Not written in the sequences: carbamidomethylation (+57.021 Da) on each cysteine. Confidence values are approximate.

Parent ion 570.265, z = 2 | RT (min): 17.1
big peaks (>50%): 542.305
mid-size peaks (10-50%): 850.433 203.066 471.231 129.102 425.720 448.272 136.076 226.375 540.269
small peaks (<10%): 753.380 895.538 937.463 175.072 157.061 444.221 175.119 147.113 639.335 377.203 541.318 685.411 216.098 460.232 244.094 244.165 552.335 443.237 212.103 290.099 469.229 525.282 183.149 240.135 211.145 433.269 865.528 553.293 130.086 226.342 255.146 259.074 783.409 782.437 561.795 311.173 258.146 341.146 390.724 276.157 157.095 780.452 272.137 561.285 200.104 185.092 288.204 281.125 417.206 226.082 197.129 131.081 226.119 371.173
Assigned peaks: 147.113 -> y1+ | 276.157 -> y2+ | 377.203 -> y3+ | 540.269 -> y4+ | 639.335 -> y5+ | 753.380 -> y6+ | 850.433 -> y7+ | 425.720 -> y7++ | 937.463 -> y8+ | 203.066 -> b2+ | 290.099 -> b3+ | 129.102 -> y1-H2O+ | 130.086 -> y1-NH3+ | 258.146 -> y2-H2O+ | 417.206 -> y7-NH3++ | 460.232 -> y8-H2O++ | 175.072 -> a2+ | 311.173 -> internal PNV | 136.076 -> imm. Y
Peptide call: SDSPNVYTEK (prob. 99%)
Formula: C48H74N12O20; Matched intensity: 36%; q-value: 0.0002; Protein match: Cell cycle progression protein 1 (CCPG1, Q9ULG6); Position in protein: 412-421; Measured neutral mass: 1138.515 Da; Order not fixed by the main ion series: S1-D2

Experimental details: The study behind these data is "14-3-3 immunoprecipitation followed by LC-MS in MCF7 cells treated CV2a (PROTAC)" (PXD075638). The sample under study is from Homo sapiens. Peptides were produced with trypsin as the protease. The mass spectrometer used was Orbitrap Exploris 480, with HCD as the fragmentation method.